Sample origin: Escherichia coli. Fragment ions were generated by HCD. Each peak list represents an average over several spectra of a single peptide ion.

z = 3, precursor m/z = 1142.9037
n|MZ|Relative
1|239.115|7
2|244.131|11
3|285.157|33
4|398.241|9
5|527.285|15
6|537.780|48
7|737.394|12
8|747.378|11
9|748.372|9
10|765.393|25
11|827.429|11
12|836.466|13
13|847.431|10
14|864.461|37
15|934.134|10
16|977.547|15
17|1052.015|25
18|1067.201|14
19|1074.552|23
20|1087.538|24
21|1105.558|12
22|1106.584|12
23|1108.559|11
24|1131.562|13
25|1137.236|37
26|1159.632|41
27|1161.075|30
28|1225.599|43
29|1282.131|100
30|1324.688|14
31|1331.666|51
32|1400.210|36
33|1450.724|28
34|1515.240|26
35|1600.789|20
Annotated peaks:
y22^2 1282.13
y23^2 1331.67
y9^2 537.78
y21^2 1225.60
p-NH3^3 1137.24
b8 864.46
b3 285.16
y20^2 1161.08
y25^2 1450.72
y26^2 1515.24
b7 765.39
y18^2 1052.02
y19^2 1087.54
y9 1074.55
b9 977.55
b5 527.29
b12 1324.69
y28^3 1067.20
a8 836.47
b10 1106.58
a7 737.39
b7-H2O 747.38
b8-NH3 847.43
b7-NH3 748.37
b4 398.24
int(TH) 239.12
Peptide: NLGIETHVIEFAPMLMAEQLDQMGGEQLRR
Assignment confidence: 0.90
Formula: C147H240N42O46S3 | Theoretical neutral mass: 3425.6894 Da | Matched intensity: 80% | Backbone bonds with an ion: 11 of 29 | Protein match: Nitrite reductase (NADH) large subunit (nirB, P08201) | Position in protein: 166-195 | Protein's organism: Escherichia coli | Order not shown by the fragments: N1-L2, T6-H7, P13-D21, Q22-R30